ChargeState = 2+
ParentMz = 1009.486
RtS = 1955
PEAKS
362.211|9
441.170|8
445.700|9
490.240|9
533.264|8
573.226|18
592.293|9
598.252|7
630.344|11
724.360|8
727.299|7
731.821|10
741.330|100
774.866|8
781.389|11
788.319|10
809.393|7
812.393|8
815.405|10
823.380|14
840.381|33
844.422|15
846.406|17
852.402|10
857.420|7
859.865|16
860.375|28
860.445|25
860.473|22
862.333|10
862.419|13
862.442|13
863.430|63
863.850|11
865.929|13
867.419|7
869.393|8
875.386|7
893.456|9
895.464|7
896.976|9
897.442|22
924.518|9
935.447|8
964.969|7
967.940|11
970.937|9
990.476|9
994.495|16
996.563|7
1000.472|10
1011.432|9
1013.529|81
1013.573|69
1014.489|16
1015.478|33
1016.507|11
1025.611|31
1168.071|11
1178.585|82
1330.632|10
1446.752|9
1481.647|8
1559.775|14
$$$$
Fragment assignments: 592.29 = y5+; 893.46 = y8+ +TTV; 994.50 = y9+ +T; 1178.59 = y11+ +PS; 1559.78 = y16+; 844.42 = y17++ +Q; 573.23 = b6+; 727.30 = b8+ +PG; 840.38 = b9+ +L; 441.17 = b4-H2O+; 1000.47 = precursor-H2O++
Likeliest peptide: DQSQGGPGLPSTTTVTESQK (confidence 90%)
Modified residues: none | Chemical formula: C82H136N24O35 | Calculated mass: 2016.9600 Da | Explained intensity: 20% | Backbone bonds with an ion: 8 of 19 | Order not shown by the fragments: D1-S3, P7-G8, P10-S11, T13-V15, T16-K20

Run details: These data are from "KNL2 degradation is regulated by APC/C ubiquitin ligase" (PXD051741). The specimen is from Arabidopsis thaliana. The sample: extract: IgG bead affinity purification, in-gel tryptic digest. Digested with trypsin. Acquisition was done on maXis.